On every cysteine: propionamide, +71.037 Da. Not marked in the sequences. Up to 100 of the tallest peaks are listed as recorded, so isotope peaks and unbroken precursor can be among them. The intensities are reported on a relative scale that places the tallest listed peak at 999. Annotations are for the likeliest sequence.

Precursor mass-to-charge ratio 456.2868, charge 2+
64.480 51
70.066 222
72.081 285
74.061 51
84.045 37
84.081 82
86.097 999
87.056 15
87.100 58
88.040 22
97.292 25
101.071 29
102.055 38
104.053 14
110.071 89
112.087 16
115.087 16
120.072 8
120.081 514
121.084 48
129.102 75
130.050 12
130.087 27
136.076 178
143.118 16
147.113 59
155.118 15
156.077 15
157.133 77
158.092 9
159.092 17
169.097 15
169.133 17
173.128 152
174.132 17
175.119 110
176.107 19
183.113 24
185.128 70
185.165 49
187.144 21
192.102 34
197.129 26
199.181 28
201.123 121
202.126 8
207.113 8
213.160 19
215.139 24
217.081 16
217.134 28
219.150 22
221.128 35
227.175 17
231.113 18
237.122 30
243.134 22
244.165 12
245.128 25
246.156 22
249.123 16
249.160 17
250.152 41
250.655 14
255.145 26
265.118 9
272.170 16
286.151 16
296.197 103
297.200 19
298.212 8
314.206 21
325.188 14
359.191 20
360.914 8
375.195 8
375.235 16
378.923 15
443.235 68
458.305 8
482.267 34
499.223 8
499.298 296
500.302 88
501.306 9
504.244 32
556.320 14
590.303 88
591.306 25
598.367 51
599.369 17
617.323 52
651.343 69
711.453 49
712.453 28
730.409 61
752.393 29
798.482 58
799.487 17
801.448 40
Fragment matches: 70.066 = P immonium | 72.081 = V immonium | 84.045 = Q-17 immonium | 86.097 = L/I immonium | 87.100 = L/I immonium isotope | 101.071 = Q immonium | 112.087 = R-17 immonium | 158.092 = y1-17 | 169.133 = int(VP-28) | 173.128 = a2 | 174.132 = a2 isotope | 175.119 = y1 | 183.113 = b2-18 | 185.165 = int(LV-28) | 197.129 = int(VP) | 201.123 = b2 | 202.126 = b2 isotope | 213.160 = int(LV) | 250.152 = y4^2 | 250.655 = y4^2 isotope | 286.151 = y2-17 | 296.197 = b3-18 | 297.200 = b3-18 isotope | 314.206 = b3 | 325.188 = int(PVQ) | 482.267 = y4-17 | 499.298 = y4 | 500.302 = y4 isotope | 501.306 = y4 2nd isotope | 598.367 = y5 | 599.369 = y5 isotope | 711.453 = y6 | 712.453 = y6 isotope | 798.482 = y7 | 799.487 = y7 isotope
Top candidate: LSLVPVQR
Chance of being right: 98%
Theoretical neutral mass: 910.5600 Da
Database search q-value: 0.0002
Source protein: Band 3 anion transport protein (SLC4A1, P02730)
Cleavage: one end was not made by the enzyme

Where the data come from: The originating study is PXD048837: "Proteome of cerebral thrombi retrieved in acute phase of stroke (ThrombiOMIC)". Sample source (organism): Homo sapiens. Proteolysis was carried out with trypsin. Run on Q Exactive, fragmented with HCD.